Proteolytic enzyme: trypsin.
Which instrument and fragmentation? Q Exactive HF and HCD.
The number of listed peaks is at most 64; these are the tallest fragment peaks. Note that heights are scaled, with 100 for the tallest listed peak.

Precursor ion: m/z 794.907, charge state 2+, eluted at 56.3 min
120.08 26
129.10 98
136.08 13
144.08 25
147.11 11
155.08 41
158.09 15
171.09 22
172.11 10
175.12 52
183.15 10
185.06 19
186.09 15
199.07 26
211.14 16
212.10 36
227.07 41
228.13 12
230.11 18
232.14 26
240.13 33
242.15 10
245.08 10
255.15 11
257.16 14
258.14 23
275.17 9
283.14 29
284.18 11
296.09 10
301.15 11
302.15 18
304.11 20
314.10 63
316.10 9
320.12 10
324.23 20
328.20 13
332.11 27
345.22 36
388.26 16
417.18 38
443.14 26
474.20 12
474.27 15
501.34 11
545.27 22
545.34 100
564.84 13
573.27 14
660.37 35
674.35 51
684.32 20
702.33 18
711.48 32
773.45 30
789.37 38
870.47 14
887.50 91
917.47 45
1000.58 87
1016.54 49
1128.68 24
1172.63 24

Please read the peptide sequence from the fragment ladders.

The precursor has m/z 794.907 and charge 2+, which gives a neutral mass of 1587.799 Da.

The y-ion series, read from the C-terminus, with a start of 19.018 (water plus a proton):
y1 175.12: +156.10 = R
y3 345.22: +170.10 = possibly A + V, or G + L/I
y4 474.27: +129.05 = E
y6 674.35: +200.08 = possibly A + E, or C + P
y7 789.37: +115.02 = D
y8 917.47: +128.10 = K
y9 1016.54: +99.07 = V
y? 1172.63: +156.09 = possibly R, or G + V
From the last y ion to the whole peptide (MH+): 416.18 = a gap that this step does not resolve

b ions read from the N-terminal end; the starting point is a proton (1.007):
b2 155.08: +154.07 = possibly G + P
b3 302.15: +147.07 = F
b4 417.18: +115.03 = D
b5 474.20: +57.02 = G
b6 573.27: +99.07 = V

The steps fix [gap 154.07]FDGVVKD[gap 200.08]E[gap 170.10]R, where a mass stands for residues that they leave open.

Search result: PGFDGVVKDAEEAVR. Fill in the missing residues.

PG accounts for the 154.07 gap (calc. 154.074).
AE accounts for the 200.08 gap (calc. 200.080).
AV accounts for the 170.10 gap (calc. 170.106).
The whole peptide comes to 1587.789 Da, against 1587.799 measured.

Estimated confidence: secure
Identified fragments: 120.08: imm(F), 155.08: b2, 158.09: y1-NH3, 175.12: y1, 257.16: y2-NH3, 302.15: b3, 320.12: int GFD, 328.20: y3-NH3, 345.22: y3, 417.18: b4, 474.20: b5, 474.27: y4, 545.27: a6, 573.27: b6, 674.35: y6, 789.37: y7, 917.47: y8, 1016.54: y9, 1172.63: y11